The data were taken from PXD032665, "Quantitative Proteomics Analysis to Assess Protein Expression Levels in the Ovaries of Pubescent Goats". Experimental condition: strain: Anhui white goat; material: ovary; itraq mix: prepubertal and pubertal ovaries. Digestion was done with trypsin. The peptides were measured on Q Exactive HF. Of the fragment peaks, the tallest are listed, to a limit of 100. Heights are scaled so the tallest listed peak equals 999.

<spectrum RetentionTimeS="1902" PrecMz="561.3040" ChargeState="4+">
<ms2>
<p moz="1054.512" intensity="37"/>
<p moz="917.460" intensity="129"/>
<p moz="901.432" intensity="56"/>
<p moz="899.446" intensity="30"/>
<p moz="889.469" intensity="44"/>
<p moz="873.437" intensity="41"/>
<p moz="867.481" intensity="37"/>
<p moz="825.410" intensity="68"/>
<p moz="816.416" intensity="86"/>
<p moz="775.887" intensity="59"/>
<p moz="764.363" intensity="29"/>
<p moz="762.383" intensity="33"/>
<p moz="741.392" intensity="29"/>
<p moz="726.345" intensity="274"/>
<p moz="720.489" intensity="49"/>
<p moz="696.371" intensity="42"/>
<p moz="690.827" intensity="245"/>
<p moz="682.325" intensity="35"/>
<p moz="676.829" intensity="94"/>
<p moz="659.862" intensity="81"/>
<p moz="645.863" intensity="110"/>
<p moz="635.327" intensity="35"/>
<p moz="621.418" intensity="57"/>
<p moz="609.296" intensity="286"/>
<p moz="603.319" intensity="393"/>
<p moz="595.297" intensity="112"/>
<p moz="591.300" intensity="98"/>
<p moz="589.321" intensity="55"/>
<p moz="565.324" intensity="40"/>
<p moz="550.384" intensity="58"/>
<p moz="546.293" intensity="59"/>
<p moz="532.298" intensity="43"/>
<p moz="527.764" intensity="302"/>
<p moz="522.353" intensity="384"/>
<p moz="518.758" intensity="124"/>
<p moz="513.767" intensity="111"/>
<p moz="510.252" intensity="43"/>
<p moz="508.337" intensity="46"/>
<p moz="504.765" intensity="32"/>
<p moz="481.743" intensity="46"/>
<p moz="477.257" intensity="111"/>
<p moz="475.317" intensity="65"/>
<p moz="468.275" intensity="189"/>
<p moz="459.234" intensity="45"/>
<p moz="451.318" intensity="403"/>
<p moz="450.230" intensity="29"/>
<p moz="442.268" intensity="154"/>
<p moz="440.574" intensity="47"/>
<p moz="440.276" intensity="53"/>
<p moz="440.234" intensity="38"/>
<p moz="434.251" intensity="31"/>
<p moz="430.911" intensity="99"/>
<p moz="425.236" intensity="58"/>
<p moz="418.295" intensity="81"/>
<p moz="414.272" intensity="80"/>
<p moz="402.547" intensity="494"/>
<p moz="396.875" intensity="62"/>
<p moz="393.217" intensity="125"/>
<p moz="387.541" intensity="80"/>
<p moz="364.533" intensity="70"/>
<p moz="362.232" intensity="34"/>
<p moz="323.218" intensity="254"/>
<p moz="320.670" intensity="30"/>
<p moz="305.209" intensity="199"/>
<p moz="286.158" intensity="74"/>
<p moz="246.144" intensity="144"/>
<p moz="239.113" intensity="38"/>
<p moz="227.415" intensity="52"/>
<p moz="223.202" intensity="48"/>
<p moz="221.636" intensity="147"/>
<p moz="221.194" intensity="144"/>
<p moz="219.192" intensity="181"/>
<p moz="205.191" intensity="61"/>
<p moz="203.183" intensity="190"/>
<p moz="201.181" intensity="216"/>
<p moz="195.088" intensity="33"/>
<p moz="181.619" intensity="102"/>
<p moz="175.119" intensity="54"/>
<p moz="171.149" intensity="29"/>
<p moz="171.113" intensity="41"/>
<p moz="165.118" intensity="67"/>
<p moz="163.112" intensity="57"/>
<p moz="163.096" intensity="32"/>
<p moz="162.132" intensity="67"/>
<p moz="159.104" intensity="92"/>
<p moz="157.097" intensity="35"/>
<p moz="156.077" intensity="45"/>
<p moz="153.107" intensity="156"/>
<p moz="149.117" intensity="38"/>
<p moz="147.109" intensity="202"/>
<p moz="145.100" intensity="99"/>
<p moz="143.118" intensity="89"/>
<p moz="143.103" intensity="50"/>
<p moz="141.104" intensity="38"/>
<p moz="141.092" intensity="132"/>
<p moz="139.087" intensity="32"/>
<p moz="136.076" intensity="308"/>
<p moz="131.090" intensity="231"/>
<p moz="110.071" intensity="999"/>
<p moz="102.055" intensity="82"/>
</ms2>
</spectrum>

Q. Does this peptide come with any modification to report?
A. Yes, it has an iTRAQ 8-plex tag on the N-terminus, carbamidomethylation on D1 and an iTRAQ 8-plex tag on K14.

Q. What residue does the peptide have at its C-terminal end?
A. Lysine, written K.

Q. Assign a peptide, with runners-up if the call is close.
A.
1. [+304.2054]-D[+57.0215]NPQTHYYAVAVAK[+304.2054] 90%

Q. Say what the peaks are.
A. 110.071: imm. H | 451.318: y1 | 522.353: y2 | 136.076: imm. Y | 527.764: b6^2+ | 609.296: b7^2+ | 726.345: b9^2+ | 690.827: b8^2+ | 917.460: b5 | 518.758: b6-18^2+ | 477.257: b1 | 591.300: b2 | 816.416: b4 | 775.887: b10^2+ | 621.418: y3 | 589.321: y13^3+ | 889.469: a5 | 1054.512: b6 | 899.446: b5-18

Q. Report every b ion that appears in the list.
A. b1, b2, b4, b5, b6, b7, b8, b9 and b10.

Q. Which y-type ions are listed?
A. y1, y2, y3 and y13.

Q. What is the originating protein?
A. Serotransferrin (TF, A0A452FJF9), residues 107 to 120.

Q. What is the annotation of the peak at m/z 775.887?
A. The ion at m/z 775.887 is b10^2+, corresponding to the first 10 residues (DNPQTHYYAV), charge 2+.